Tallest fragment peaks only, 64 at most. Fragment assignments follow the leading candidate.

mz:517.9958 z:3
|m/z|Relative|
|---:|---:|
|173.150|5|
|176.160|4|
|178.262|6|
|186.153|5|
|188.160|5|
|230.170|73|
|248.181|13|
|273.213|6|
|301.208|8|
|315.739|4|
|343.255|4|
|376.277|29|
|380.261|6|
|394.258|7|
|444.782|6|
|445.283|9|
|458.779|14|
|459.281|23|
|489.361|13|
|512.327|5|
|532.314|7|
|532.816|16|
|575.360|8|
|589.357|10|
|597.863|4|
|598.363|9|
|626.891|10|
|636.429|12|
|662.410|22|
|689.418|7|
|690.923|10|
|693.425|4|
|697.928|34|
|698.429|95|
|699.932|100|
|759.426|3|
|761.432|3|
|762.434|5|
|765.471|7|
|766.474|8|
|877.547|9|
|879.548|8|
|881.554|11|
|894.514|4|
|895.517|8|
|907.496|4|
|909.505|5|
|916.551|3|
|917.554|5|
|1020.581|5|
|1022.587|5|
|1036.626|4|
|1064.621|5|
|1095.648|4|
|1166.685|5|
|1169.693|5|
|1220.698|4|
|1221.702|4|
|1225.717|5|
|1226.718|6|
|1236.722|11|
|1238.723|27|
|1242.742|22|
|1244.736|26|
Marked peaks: 230.170 (cleaved tag), 273.213 (a1), 301.208 (b1), 376.277 (y1), 394.258 (b3^2), 458.779 (b4^2), 489.361 (y2), 532.314 (b5^2), 636.429 (y3), 765.471 (y4), 894.514 (y5), 916.551 (b4)
Peptide matches: {"[+229.1629]-AK[+229.1629]EEFLK[+229.1629]": 0.90}
PTMs: a TMT 6/10/11-plex tag on the N-terminus, a TMT 6/10/11-plex tag on K2 and a TMT 6/10/11-plex tag on K7
Molecular formula: C64[13C]12H125N12[15N]3O18
Monoisotopic mass: 1550.9641 Da
Share of listed intensity explained: 22%
Backbone bonds with an ion: 6 of 6
Order not shown by the fragments: none

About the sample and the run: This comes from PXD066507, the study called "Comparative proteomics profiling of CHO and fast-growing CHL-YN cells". Source organism: Cricetulus griseus. Conditions of this sample: tmt channels: CHO-K1-IgG cells, CHL-YN-IgG cells, lung tissue (triplicates); fraction: 12. Digestion of the proteins employed trypsin. Fragmentation: HCD; instrument: Orbitrap Fusion Lumos.